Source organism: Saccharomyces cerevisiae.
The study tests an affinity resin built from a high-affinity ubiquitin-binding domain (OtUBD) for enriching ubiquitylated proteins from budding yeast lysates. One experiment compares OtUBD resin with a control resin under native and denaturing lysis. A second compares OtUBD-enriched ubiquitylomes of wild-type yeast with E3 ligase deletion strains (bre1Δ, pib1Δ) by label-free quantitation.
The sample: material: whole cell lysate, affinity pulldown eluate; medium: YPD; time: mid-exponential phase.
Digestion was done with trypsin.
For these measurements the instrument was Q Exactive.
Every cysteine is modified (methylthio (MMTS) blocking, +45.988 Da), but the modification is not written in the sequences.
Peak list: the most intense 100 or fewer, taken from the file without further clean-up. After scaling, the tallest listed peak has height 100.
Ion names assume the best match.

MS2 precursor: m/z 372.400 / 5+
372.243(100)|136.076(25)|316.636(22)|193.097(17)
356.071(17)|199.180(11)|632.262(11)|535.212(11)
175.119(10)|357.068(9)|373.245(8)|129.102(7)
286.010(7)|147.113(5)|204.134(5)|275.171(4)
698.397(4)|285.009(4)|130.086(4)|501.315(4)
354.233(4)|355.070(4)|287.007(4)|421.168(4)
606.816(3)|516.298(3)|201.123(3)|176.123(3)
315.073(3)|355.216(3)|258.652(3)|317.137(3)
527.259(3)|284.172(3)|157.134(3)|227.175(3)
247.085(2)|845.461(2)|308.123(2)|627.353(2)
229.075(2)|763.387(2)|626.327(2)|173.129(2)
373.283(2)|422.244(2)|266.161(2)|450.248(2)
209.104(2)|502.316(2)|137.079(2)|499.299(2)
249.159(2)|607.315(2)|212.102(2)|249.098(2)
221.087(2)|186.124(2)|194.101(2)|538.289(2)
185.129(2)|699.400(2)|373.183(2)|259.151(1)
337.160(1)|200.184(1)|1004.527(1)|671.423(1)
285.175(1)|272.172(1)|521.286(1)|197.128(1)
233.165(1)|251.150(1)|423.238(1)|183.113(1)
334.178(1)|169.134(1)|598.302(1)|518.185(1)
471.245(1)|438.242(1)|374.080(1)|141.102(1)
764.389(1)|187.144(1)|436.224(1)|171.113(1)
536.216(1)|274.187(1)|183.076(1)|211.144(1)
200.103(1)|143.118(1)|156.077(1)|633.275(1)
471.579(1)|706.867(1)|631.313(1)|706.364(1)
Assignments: y1-H2O = 129.102; y1-NH3 = 130.086; imm(Y) = 136.076; imm(Y) isotope = 137.079; a2 = 143.118; y1 = 147.113; b2 = 171.113; y2-H2O = 266.161; y2 = 284.172; b3 = 334.178; y12+++ = 471.245; y12+++ isotope = 471.579; y4 = 527.259; y9++ = 538.289; y10-NH3++ = 598.302; y10++ = 606.816; y10++ isotope = 607.315; y5 = 626.327; y12++ = 706.364; y12++ isotope = 706.867; y6 = 763.387; y6 isotope = 764.389; y8 = 1004.527
Best hit: IGYIAQHALQHVNEHK
Confidence in the match: near certain
Formula: C83H128N26O23
Share of listed intensity explained: 17%
Cleavages seen: 11 of 15
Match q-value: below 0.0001
From protein: [NU+] prion formation protein 1 (NEW1, Q08972)
Location: 878-893
Protein's organism: Saccharomyces cerevisiae